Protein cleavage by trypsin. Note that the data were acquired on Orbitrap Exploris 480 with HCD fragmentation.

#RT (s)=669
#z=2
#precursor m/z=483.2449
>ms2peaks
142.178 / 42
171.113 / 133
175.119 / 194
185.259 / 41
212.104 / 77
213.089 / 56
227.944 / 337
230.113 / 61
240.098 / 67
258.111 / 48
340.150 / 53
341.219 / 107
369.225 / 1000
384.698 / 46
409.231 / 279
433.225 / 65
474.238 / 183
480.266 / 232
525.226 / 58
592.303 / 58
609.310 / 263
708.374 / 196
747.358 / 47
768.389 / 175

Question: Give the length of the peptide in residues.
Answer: 8 residues in total.

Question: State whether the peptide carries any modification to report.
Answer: Nope.

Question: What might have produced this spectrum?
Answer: QEVEAPHR
Confidence in the match: 0.99
Lower-ranked matches: none

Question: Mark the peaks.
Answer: 175.119 y1, 409.231 y3, 480.266 y4, 609.310 y5, 708.374 y6, 258.111 b2, 240.098 b2-H2O, 340.150 b3-NH3, 230.113 a2, 474.238 precursor-H2O++

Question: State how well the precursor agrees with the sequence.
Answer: The deviation from the calculated m/z of 483.2436 is +2.7 ppm.

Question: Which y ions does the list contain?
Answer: y1, y3, y4, y5 and y6.

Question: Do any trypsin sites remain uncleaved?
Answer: None present.

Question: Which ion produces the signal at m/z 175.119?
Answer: Ion: y1. m/z: 175.119. Corresponds to the last residue (R), charge 1+.